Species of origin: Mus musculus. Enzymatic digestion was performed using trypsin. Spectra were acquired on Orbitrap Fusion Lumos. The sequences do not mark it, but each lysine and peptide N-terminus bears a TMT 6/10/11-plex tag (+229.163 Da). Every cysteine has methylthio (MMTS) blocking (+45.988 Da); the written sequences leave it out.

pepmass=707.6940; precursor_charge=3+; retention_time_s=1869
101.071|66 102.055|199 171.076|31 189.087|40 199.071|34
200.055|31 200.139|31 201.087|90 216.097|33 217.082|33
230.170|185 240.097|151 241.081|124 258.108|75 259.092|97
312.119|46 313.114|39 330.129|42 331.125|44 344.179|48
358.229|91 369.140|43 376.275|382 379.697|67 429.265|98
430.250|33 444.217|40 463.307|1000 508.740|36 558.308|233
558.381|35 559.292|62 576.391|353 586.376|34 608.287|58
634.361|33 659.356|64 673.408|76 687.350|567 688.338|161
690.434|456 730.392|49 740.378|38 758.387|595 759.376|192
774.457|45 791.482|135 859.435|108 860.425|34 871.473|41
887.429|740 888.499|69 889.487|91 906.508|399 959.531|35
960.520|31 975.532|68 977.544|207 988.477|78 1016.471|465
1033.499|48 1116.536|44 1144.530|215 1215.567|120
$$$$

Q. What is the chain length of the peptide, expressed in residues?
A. Peptide length = 15 residues.

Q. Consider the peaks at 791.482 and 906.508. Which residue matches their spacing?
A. Measured gap 115.026 versus residue mass 115.027: a match to asparagine (N) with deamidation.

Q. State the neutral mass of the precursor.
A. 2120.060 Da, the result of (m/z minus 1.00728) times 3.

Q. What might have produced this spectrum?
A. QAEEAEEQAN(deam)TNLSK
ID confidence: 0.99

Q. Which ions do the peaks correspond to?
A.
101.071,Imm-Q
102.055,Imm-E
189.087,int. N(deam)T-CO
199.071,int. N(deam)T-H2O
201.087,int. AE
216.097,int. TN
217.082,int. N(deam)T
230.170,whole tag
240.097,int. EQ-H2O
241.081,int. EE-H2O
258.108,int. EQ
259.092,int. EE
312.119,int. AEE-H2O
313.114,int. N(deam)TN-H2O
330.129,int. AEE
331.125,int. N(deam)TN
358.229,b1+
376.275,y1+
429.265,b2+
463.307,y2+
558.308,b3+
558.381,y3-H2O+
576.391,y3+
659.356,a4+
673.408,y4-NH3+
687.350,b4+
690.434,y4+
730.392,a5+
740.378,b5-H2O+
758.387,b5+
774.457,y5-NH3+
791.482,y5+
859.435,a6+
887.429,b6+
888.499,y6-H2O+
889.487,y6-NH3+
906.508,y6+
959.531,y7-H2O+
960.520,y7-NH3+
977.544,y7+
988.477,a7+
1016.471,b7+
1116.536,a8+
1144.530,b8+
1215.567,b9+

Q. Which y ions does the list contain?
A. y1, y2, y3, y4, y5, y6 and y7.

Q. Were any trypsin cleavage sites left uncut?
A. The peptide contains none.

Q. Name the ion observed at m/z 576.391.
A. The ion y3+ gives the peak at m/z 576.391; it corresponds to the last 3 residues (LSK), charge 1+.